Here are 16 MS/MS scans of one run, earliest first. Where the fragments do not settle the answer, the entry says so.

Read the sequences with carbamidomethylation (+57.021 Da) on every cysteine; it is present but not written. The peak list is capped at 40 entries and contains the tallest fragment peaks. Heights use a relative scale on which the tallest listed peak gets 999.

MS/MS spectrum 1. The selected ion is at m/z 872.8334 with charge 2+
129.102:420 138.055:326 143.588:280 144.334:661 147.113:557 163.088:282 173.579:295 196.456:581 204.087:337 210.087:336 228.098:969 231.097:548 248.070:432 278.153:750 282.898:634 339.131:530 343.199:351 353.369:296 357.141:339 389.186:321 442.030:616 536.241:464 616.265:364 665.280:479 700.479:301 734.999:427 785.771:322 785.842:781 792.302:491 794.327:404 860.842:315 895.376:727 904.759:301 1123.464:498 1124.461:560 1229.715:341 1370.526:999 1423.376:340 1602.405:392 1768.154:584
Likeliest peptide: GSTESCNNTEEEEMK
Est. probability: 99%
Lower-ranked matches: none found
Modified residues: only the fixed ones; Chemical formula: C65H105N19O33S2
Marked peaks: 1370.53 y_11+, 228.10 b_3-H2O+, 278.15 y_2+, 895.38 y_7+, 1124.46 y_9+ iso1, 147.11 y_1+, 1123.46 y_9+, 792.30 y_13-NH3++, 665.28 y_5+, 536.24 y_4+, 129.10 y_1-H2O+, 794.33 y_6+, 357.14 b_4-H2O+, 389.19 y_3-H2O+

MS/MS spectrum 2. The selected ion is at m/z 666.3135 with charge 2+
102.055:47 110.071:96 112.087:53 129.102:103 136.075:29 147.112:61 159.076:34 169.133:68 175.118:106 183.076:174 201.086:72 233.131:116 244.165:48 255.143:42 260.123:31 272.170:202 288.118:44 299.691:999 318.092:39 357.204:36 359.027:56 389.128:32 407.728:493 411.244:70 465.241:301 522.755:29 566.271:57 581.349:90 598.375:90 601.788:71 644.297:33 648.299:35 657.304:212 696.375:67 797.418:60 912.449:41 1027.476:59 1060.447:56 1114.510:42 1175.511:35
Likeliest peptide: (ac)-SASDDTDGLRPR
Est. probability: 99%
Lower-ranked matches: none found
Modified residues: acetylation on the N-terminus; Chemical formula: C52H86N18O23
Marked peaks: 407.73 y_7++, 465.24 y_8++, 657.30 precursor-H2O++, 272.17 y_2+, 183.08 b_2-H2O+, 175.12 y_1+, 581.35 y_5-NH3+, 598.38 y_5+, 201.09 b_2+, 601.79 y_11++, 411.24 y_3-NH3+, 696.38 y_6-NH3+, 797.42 y_7-NH3+, 1027.48 y_9-NH3+, 566.27 y_10++, 1060.45 b_10+, 112.09 imm(R-NH3), 102.06 a_1+, 288.12 b_3+, 1114.51 y_10-NH3+, 255.14 y_2-NH3+, 912.45 y_8-NH3+, 318.09 internal-SDD, 357.20 y_6++, 159.08 internal-AS, 389.13 internal-ASDD, 260.12 a_3+, 522.76 y_9++

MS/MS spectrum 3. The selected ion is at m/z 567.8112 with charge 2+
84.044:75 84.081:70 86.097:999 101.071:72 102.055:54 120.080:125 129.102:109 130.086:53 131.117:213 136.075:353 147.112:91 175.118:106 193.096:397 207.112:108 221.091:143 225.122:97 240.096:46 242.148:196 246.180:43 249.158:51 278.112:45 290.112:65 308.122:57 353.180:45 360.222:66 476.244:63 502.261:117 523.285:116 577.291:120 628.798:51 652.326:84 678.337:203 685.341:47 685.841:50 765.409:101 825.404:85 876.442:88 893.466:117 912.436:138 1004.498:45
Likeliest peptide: IQQLEYNVK
Est. probability: 99%
Lower-ranked matches: none found
Modified residues: none; Chemical formula: C51H83N13O16
Marked peaks: 86.10 imm(L/I), 136.08 imm(Y), 242.15 b_2+, 893.47 y_7+, 502.26 y_8-H2O++, 523.29 y_4+, 129.10 y_1-H2O+, 765.41 y_6+, 225.12 b_2-NH3+, 147.11 y_1+, 876.44 y_7-NH3+, 652.33 y_5+, 84.04 imm(E-H2O), 101.07 imm(Q), 84.08 imm(K-NH3), 360.22 y_3+, 102.06 imm(E), 130.09 y_1-NH3+, 278.11 internal-YN, 353.18 b_3-NH3+, 1004.50 y_8-NH3+, 246.18 y_2+
Apparently also in the isolation window: GYSFTTTAER (2+, m/z 566.77): 175.12 y_1+, 221.09 b_2+, 308.12 b_3+, 476.24 y_4+, 577.29 y_5+, 678.34 y_6+, 825.40 y_7+, 912.44 y_8+

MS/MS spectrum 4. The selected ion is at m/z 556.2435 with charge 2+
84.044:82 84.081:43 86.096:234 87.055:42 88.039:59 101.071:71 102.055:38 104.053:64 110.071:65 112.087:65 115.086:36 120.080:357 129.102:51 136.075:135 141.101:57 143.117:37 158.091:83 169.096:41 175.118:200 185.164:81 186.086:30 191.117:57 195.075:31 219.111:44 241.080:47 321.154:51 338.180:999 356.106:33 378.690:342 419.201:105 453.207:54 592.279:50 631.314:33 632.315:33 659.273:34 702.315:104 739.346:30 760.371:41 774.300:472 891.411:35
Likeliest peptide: (pyro)-QEDFRDYR
Est. probability: 99%
Lower-ranked matches: none found
Modified residues: cyclisation to pyroglutamate on the N-terminus; Chemical formula: C48H66N14O17
Marked peaks: 338.18 y_2+, 774.30 b_6+, 120.08 imm(F), 378.69 y_5++, 175.12 y_1+, 136.08 imm(Y), 419.20 internal-DFR, 158.09 y_1-NH3+, 84.04 a_1+, 101.07 imm(Q), 112.09 imm(R-NH3), 88.04 imm(D), 453.21 y_3+, 321.15 y_2-NH3+, 592.28 y_4-NH3+, 241.08 b_2+, 102.06 imm(E), 659.27 b_5+, 356.11 b_3+, 739.35 y_5-NH3+

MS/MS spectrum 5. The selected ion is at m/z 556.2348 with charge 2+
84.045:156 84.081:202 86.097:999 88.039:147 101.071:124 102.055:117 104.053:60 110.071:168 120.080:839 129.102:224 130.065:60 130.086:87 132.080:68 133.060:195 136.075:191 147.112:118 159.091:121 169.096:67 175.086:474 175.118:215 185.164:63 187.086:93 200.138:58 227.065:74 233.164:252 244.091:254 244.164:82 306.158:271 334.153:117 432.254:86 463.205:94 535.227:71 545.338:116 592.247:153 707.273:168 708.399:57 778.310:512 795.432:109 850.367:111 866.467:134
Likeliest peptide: FWADEACGR
Est. probability: 99%
Lower-ranked matches: none found
Modified residues: only the fixed ones; Chemical formula: C48H66N14O15S
Marked peaks: 120.08 imm(F), 778.31 y_7+, 306.16 a_2+, 175.12 y_1+, 707.27 y_6+, 84.05 imm(E-H2O), 592.25 y_5+, 88.04 imm(D), 159.09 imm(W), 334.15 b_2+, 102.06 imm(E), 463.21 y_4+

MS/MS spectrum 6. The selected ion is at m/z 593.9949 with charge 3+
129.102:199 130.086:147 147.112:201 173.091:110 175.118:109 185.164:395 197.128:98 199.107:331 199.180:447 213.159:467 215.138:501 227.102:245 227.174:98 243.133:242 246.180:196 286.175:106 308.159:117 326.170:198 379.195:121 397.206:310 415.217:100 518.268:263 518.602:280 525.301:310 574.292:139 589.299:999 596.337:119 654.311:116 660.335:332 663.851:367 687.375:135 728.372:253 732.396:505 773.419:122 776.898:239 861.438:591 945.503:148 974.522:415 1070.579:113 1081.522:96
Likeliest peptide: LIPEGGAAALERPEEVK picked at isotope +1
Est. probability: 90%
Lower-ranked matches: none found
Modified residues: none; Chemical formula: C78H131N21O26
Marked peaks: 199.18 a_2+, 663.85 y_13++, 397.21 internal-IPEG, 518.60 y_15+++ iso1, 518.27 y_15+++, 728.37 y_14++, 776.90 y_15++, 147.11 y_1+, 129.10 y_1-H2O+, 246.18 y_2+, 130.09 y_1-NH3+, 1070.58 y_9+, 227.17 b_2+

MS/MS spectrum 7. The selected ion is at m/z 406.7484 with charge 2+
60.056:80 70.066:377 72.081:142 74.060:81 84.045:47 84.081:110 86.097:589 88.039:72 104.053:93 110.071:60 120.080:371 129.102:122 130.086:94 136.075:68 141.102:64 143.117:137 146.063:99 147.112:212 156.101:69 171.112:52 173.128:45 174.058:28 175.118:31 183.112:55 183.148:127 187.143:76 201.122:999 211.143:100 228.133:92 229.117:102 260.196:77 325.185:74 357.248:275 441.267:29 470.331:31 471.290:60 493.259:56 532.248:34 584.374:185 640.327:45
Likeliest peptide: DILNPIK
Est. probability: 99%
Lower-ranked matches: none found
Modified residues: none; Chemical formula: C37H65N9O11
Marked peaks: 201.12 a_2+, 86.10 imm(L/I), 70.07 imm(P), 357.25 y_3+, 147.11 y_1+, 584.37 y_5+, 183.15 internal-PI-CO, 129.10 y_1-H2O+, 84.08 imm(K-NH3), 229.12 b_2+, 211.14 internal-PI, 130.09 y_1-NH3+, 228.13 internal-LN, 260.20 y_2+, 325.19 internal-LNP, 88.04 a_1+, 471.29 y_4+

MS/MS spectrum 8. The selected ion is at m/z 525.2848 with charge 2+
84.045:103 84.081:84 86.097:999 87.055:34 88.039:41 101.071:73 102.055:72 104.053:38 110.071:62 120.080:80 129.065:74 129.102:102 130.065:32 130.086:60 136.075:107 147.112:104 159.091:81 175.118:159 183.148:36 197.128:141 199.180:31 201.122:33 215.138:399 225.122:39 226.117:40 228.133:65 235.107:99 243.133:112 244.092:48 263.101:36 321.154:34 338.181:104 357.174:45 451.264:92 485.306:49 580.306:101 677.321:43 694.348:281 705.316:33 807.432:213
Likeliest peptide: EIINELYR
Est. probability: 50%
Lower-ranked matches: EIINEIYR 50%
Marked peaks for the leading candidate: 86.10 imm(L/I), 215.14 a_2+, 694.35 y_5+, 807.43 y_6+, 175.12 y_1+, 243.13 b_2+, 136.08 imm(Y), 338.18 y_2+, 84.05 imm(E-H2O), 580.31 y_4+, 451.26 y_3+, 102.06 a_1+, 228.13 internal-IN, 244.09 internal-NE, 357.17 internal-INE, 677.32 y_5-NH3+, 225.12 b_2-H2O+, 321.15 y_2-NH3+, 87.06 imm(N)

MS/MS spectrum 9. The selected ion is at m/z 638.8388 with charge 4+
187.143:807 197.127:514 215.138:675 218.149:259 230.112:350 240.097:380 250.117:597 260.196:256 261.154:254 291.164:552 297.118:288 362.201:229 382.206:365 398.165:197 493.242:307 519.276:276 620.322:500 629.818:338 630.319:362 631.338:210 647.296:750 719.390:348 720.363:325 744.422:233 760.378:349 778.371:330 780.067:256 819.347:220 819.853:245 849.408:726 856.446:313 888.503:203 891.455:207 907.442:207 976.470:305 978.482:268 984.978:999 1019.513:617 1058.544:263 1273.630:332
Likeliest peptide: LTAGLKPGQDANLSQTTHVTLDGSK
Est. probability: 90%
Lower-ranked matches: none found
Modified residues: none; Chemical formula: C108H182N32O39
Marked peaks: 984.98 y_19++, 187.14 a_2+, 215.14 b_2+, 291.16 y_3+, 197.13 b_2-H2O+, 620.32 y_6+, 230.11 internal-QT, 719.39 y_7+, 1273.63 y_12+, 856.45 y_8+, 976.47 y_19-NH3++, 519.28 y_5+, 1058.54 y_10+, 780.07 y_23+++, 398.17 internal-PGQD

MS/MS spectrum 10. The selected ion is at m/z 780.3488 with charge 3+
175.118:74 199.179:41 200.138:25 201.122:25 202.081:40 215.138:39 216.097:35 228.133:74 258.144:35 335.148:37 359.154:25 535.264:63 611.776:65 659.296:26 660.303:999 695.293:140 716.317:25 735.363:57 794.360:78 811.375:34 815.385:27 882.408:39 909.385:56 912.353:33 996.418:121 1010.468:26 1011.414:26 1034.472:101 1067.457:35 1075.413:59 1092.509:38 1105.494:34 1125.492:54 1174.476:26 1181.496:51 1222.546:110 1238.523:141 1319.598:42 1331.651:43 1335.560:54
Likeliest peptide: NSSGVDVGVASQGGGASDVCSLCR
Est. probability: 99%
Lower-ranked matches: none found
Modified residues: only the fixed ones; Chemical formula: C90H151N31O38S2
Marked peaks: 1238.52 y_12+, 695.29 y_5+, 996.42 y_8+, 794.36 y_6+, 175.12 y_1+, 228.13 internal-GVA, 535.26 y_4+, 909.39 y_7+, 1181.50 y_11+, 202.08 b_2+, 335.15 y_2+, 1067.46 y_9+, 258.14 internal-VAS, 216.10 internal-GAS, 815.39 b_9+, 659.30 b_7+, 716.32 b_8+, 359.15 internal-SGVD

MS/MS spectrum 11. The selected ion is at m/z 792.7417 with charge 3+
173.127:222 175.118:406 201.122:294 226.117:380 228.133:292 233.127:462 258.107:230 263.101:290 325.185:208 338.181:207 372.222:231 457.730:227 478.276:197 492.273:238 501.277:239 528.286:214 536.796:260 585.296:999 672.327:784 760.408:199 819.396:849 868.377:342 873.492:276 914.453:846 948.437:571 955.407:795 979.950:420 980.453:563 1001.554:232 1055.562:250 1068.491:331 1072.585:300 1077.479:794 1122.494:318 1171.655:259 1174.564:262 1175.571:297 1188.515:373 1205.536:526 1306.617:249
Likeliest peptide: QVIHPGQIQAVQEEFSPSPER
Est. probability: 90%
Lower-ranked matches: none found
Modified residues: none; Chemical formula: C104H162N30O34
Marked peaks: 585.30 y_5+, 819.40 y_7+, 1077.48 y_9+, 672.33 y_6+, 948.44 y_8+, 1205.54 y_10+, 175.12 y_1+, 1188.52 y_10-NH3+, 1072.59 b_10+, 228.13 b_2+, 873.49 b_8+, 536.80 b_10++, 1171.66 b_11+, 1055.56 b_10-NH3+, 501.28 b_9++, 492.27 b_9-H2O++, 1001.55 b_9+, 258.11 internal-QE, 528.29 b_10-NH3++, 760.41 b_7+, 478.28 b_4+

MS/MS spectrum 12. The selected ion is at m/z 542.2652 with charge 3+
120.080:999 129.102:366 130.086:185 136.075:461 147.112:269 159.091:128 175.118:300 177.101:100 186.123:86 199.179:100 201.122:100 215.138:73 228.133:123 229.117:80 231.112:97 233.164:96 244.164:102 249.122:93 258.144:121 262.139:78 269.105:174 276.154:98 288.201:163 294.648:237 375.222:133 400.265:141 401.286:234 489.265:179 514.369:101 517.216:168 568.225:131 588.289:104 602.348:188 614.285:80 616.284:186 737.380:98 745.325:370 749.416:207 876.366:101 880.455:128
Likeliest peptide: MDRNVEMFLNVEK
Est. probability: 99%
Lower-ranked matches: none found
Modified residues: none; Chemical formula: C69H113N19O22S2
Marked peaks: 120.08 imm(F), 745.33 b_6+, 129.10 y_1-H2O+, 147.11 y_1+, 749.42 y_6+, 602.35 y_5+, 616.28 b_5+, 130.09 y_1-NH3+, 489.27 y_4+, 517.22 b_4+, 375.22 y_3+, 880.46 y_7+, 228.13 internal-LN, 258.14 y_2-H2O+, 588.29 a_5+, 876.37 b_7+, 201.12 internal-VE-CO, 276.15 y_2+, 229.12 internal-VE

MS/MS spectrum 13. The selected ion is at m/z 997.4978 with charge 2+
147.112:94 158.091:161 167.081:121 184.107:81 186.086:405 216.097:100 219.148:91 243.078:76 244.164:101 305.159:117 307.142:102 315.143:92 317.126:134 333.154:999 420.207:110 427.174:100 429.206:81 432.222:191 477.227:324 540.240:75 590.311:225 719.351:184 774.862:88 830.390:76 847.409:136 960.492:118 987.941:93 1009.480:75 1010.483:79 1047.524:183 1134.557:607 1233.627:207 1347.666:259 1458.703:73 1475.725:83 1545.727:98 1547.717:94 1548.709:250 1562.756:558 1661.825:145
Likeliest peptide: NAFVSQNVSSLQELGGSEK
Est. probability: 99%
Lower-ranked matches: none found
Modified residues: none; Chemical formula: C84H136N24O32
Marked peaks: 333.15 b_3+, 1134.56 y_11+, 1562.76 y_15+, 186.09 b_2+, 477.23 y_5+, 1347.67 y_13+, 590.31 y_6+, 1233.63 y_12+, 432.22 b_4+, 719.35 y_7+, 1047.52 y_10+, 158.09 a_2+, 1661.83 y_16+, 847.41 y_8+, 960.49 y_9+, 305.16 a_3+, 420.21 y_4+, 216.10 internal-SQ, 1545.73 y_15-NH3+, 147.11 y_1+, 315.14 b_3-H2O+, 1475.73 y_14+, 429.21 internal-VSQN, 830.39 y_8-NH3+, 1458.70 y_14-NH3+

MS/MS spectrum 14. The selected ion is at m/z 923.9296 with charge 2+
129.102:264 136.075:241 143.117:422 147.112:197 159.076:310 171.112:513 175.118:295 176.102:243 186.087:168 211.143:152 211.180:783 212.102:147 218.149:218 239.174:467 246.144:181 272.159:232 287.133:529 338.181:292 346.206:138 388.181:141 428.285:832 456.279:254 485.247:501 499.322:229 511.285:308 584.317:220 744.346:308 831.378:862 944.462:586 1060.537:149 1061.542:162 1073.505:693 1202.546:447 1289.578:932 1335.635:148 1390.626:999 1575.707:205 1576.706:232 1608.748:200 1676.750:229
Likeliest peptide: AVTGQTSEELSCVFYR
Est. probability: 90%
Lower-ranked matches: none found
Modified residues: only the fixed ones; Chemical formula: C79H123N21O28S
Marked peaks: 1390.63 y_11+, 1289.58 y_10+, 831.38 y_6+, 1073.51 y_8+, 944.46 y_7+, 287.13 internal-TGQ, 171.11 b_2+, 485.25 y_3+, 1202.55 y_9+, 143.12 a_2+, 159.08 internal-TG, 744.35 y_5+, 175.12 y_1+, 338.18 y_2+, 136.08 imm(Y), 272.16 b_3+, 1576.71 y_13+ iso1, 1676.75 y_14+, 584.32 y_4+, 1575.71 y_13+, 186.09 internal-GQ, 388.18 internal-TGQT

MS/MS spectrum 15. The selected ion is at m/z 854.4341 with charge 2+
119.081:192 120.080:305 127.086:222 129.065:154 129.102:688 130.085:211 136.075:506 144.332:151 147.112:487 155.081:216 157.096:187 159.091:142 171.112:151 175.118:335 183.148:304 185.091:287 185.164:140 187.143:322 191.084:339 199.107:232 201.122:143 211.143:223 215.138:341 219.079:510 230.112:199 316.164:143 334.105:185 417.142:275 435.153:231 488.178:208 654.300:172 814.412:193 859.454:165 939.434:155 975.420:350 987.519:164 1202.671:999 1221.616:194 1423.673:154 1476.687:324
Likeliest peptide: M(ox)ADTAPFAVQAEVTLK
Est. probability: 90%
Lower-ranked matches: none found
Modified residues: oxidation on M1; Chemical formula: C75H122N18O25S
Marked peaks: 1202.67 y_11+, 129.10 y_1-H2O+, 219.08 b_2+, 147.11 y_1+, 191.08 a_2+, 120.08 imm(F), 417.14 b_4-H2O+, 435.15 b_4+, 155.08 b_2-CH4SO+, 130.09 y_1-NH3+, 488.18 b_5-H2O+, 334.11 b_3+, 316.16 internal-APF

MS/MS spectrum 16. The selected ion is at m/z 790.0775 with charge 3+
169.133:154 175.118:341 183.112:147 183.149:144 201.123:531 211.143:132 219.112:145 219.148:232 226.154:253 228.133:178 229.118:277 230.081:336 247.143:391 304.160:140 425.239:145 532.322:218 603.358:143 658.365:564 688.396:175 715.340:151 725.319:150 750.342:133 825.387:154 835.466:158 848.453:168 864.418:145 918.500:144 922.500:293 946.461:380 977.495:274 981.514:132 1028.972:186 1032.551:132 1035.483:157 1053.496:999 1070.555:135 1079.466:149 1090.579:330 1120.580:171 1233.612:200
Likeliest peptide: EVVQYYRDPKLEMELQSLK
Est. probability: 90%
Lower-ranked matches: none found
Modified residues: none; Chemical formula: C106H170N26O33S
Marked peaks: 1053.50 b_8+, 658.37 y_11++, 201.12 a_2+, 1090.58 y_9+, 229.12 b_2+, 977.50 y_8+, 848.45 y_7+, 1035.48 b_8-H2O+, 1070.56 y_17++

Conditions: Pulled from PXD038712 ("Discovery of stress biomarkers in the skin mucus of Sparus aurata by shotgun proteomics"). The sample is from Sparus aurata. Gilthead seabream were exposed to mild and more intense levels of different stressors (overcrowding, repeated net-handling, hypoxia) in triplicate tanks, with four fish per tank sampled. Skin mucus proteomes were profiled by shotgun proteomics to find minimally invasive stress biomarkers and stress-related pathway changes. Sample details: material: skin mucus; treatment: hypoxia. The enzyme used for digestion was trypsin. Source instrument: Q Exactive.